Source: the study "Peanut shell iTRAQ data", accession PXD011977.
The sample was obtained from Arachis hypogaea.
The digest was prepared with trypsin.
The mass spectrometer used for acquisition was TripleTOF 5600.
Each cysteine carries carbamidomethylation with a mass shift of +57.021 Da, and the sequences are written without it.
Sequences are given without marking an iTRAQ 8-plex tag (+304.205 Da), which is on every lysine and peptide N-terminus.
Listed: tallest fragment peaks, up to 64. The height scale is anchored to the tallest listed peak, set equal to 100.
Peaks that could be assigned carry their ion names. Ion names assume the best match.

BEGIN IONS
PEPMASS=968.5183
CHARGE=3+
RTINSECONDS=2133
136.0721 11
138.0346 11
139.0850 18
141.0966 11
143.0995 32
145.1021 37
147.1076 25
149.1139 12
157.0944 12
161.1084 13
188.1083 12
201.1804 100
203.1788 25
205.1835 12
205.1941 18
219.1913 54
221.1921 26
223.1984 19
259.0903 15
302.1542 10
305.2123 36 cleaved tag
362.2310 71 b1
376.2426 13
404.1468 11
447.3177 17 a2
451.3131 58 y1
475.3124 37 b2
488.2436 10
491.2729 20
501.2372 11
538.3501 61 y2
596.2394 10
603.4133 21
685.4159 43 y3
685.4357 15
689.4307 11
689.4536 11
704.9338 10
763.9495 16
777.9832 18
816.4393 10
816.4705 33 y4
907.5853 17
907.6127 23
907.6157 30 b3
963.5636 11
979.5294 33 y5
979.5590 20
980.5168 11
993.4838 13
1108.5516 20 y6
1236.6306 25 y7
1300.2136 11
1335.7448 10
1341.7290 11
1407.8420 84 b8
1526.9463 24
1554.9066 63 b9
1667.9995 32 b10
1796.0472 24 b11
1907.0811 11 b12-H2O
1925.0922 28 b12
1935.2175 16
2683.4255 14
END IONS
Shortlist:
  GIKPSTTNFLQEYMFSK (99%)
Theoretical neutral mass: 2902.6031 Da
Bonds covered: 12 of 16
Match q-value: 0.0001
Protein's organism: Arachis hypogaea